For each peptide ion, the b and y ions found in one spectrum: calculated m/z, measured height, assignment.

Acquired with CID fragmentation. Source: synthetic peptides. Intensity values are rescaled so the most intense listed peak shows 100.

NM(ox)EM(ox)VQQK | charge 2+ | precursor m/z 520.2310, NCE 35
262.086|18 [b2+]  275.171|8 [y2+]  389.692|8 [y6++]  391.128|14 [b3+]  403.230|16 [y3+]  463.210|37 [y7++]  502.298|100 [y4+]  538.164|27 [b4+]  637.232|14 [b5+]  649.334|16 [y5+]
765.291|12 [b6+]  778.376|45 [y6+]  893.349|10 [b7+]

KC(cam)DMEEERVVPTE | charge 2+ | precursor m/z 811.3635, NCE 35
249.108|3 [y2+]  289.133|1 [b2+]  346.161|36 [y3+]  404.160|3 [b3+]  445.229|3 [y4+]  539.718|3 [b8++]  589.252|6 [b9++]  638.787|25 [b10++]  664.243|4 [b5+]  687.313|8 [b11++]
700.399|7 [y6+]  737.837|15 [b12++]  747.316|4 [y12++]  793.286|7 [b6+]  829.441|10 [y7+]  922.328|3 [b7+]  958.484|10 [y8+]  1078.429|2 [b8+]  1087.527|7 [y9+]  1177.498|7 [b9+]
1218.567|12 [y10+]  1276.566|100 [b10+]  1333.594|12 [y11+]  1493.625|17 [y12+]

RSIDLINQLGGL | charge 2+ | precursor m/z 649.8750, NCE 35
189.123|2 [y2+]  244.140|1 [b2+]  246.145|11 [y3+]  357.224|5 [b3+]  359.229|16 [y4+]  406.735|2 [b7++]  470.764|18 [b8++]  472.251|8 [b4+]  487.287|10 [y5+]  527.306|44 [b9++]
555.817|34 [b10++]  584.328|55 [b11++]  585.336|29 [b5+]  601.330|74 [y6+]  698.420|100 [b6+]  714.414|15 [y7+]  812.462|17 [b7+]  827.499|6 [y8+]  940.521|47 [b8+]  942.525|7 [y9+]
1053.605|51 [b9+]  1055.609|4 [y10+]  1110.627|13 [b10+]  1167.648|6 [b11+]

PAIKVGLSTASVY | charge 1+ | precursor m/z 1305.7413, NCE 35
410.276|2 [b4+]  509.345|5 [b5+]  566.366|2 [b6+]  679.450|13 [b7+]  766.482|7 [b8+]  867.530|7 [b9+]  896.472|2 [y9+]  938.567|31 [b10+]  1024.567|7 [y10+]  1025.599|20 [b11+]
1124.667|100 [b12+]  1137.651|3 [y11+]

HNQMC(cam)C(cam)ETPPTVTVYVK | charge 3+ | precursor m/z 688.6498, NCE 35
246.181|1 [y2+]  336.123|1 [b5++]  380.168|2 [b3+]  409.245|3 [y3+]  453.768|2 [y8++]  480.660|5 [b7++]  502.295|100 [y9++]  508.313|6 [y4+]  511.208|6 [b4+]  531.184|50 [b8++]
552.819|12 [y10++]  579.710|4 [b9++]  609.361|4 [y5+]  671.239|18 [b5+]  678.760|4 [b11++]  697.355|1 [y12++]  708.429|3 [y6+]  728.294|2 [b12++]  777.371|3 [y13++]  809.477|2 [y7+]
828.352|3 [b14++]  831.269|4 [b6+]  906.529|22 [y8+]  909.884|2 [b15++]  959.418|2 [b16++]  960.312|11 [b7+]  1003.582|48 [y9+]  1061.360|48 [b8+]  1104.630|5 [y10+]

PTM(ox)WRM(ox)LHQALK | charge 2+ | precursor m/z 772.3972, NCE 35
346.143|100 [b3+]  607.284|9 [b9++]  642.802|18 [b10++]  699.344|27 [b11++]

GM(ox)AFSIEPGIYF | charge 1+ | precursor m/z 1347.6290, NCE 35
499.255|2 [y4+]  510.202|2 [b5+]  596.308|81 [y5+]  623.286|1 [b6+]  725.350|23 [y6+]  752.328|12 [b7+]  838.435|2 [y7+]  849.381|1 [b8+]  906.403|5 [b9+]  925.467|3 [y8+]
1019.487|100 [b10+]  1072.535|3 [y9+]  1143.572|2 [y10+]  1182.550|78 [b11+]

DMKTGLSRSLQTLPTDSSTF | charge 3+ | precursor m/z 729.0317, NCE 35
267.134|3 [y2+]  545.290|2 [b10++]  609.319|7 [b11++]  646.323|2 [b6+]  659.843|8 [b12++]  716.385|100 [b13++]  754.325|43 [y7+]  815.435|5 [b15++]  867.409|3 [y8+]  872.949|8 [b16++]
916.465|15 [b17++]  959.981|33 [b18++]  968.457|3 [y9+]  1010.504|55 [b19++]

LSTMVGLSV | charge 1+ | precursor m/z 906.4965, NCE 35
302.171|2 [b3+]  375.224|1 [y4+]  433.212|2 [b4+]  474.292|12 [y5+]  532.280|23 [b5+]  589.301|19 [b6+]  605.333|6 [y6+]  702.385|79 [b7+]  706.380|12 [y7+]  789.417|100 [b8+]
793.412|5 [y8+]

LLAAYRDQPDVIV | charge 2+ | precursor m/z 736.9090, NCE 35
231.170|5 [y2+]  542.318|21 [y5+]  572.293|7 [b10++]  621.828|100 [b11++]  623.825|3 [y11++]  670.377|4 [y6+]  678.370|94 [b12++]  688.414|5 [b6+]  803.441|3 [b7+]  931.500|33 [b8+]
941.505|3 [y8+]  1104.568|3 [y9+]  1143.579|3 [b10+]  1175.605|1 [y10+]  1242.648|30 [b11+]  1246.643|3 [y11+]